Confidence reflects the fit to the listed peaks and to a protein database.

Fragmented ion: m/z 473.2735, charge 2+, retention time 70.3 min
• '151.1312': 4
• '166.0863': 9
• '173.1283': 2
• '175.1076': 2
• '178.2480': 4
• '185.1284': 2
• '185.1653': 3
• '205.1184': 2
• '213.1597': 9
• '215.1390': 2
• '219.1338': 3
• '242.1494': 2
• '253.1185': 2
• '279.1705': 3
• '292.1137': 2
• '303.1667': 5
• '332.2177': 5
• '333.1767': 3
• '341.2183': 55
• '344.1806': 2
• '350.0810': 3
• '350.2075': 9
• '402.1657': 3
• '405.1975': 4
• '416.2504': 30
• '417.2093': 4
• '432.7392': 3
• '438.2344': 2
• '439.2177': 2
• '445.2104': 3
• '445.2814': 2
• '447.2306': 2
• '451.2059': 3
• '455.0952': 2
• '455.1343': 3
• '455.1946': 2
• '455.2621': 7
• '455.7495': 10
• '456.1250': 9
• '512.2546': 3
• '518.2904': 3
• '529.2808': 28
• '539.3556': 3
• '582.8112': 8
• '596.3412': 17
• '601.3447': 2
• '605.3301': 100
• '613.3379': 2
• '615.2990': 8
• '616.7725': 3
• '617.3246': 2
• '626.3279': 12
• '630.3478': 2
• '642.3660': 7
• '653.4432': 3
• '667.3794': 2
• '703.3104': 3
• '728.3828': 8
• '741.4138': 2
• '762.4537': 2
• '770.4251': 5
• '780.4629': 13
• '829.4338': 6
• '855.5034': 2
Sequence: VLQPGTALF, probability 99%
Backbone bonds with an ion: 5 of 8; From protein: Guanine nucleotide exchange factor MSS4 (RABIF, P47224); Location: 30-38; Protein's organism: Homo sapiens
Marked peaks:
| m/z | ion |
|---|---|
| 166.0863 | y1 |
| 185.1284 | int(AL) |
| 185.1653 | a2 |
| 213.1597 | b2 |
| 242.1494 | int(LQ) |
| 279.1705 | y2 |
| 341.2183 | b3 |
| 350.2075 | y3 |
| 596.3412 | b6 |
| 605.3301 | y6 |
| 667.3794 | b7 |
| 762.4537 | b8-H2O |
| 780.4629 | b8 |

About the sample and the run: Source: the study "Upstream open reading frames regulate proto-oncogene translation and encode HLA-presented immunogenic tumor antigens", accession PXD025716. The sample was sourced from Homo sapiens. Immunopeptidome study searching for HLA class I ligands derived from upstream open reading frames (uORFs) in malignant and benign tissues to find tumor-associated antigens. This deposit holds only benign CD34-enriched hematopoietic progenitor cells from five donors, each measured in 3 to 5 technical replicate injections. Recorded for this sample: material: CD34-enriched hematopoietic progenitor cells from mobilized blood; clinical group: benign (no hematological malignancy); extract: HLA class I peptides (W6/32 immunoaffinity); method: nano-LC-MS/MS, Orbitrap Fusion Lumos, CID, positive. No digest: the peptides were measured without adding a protease. Which fragmentation method? CID.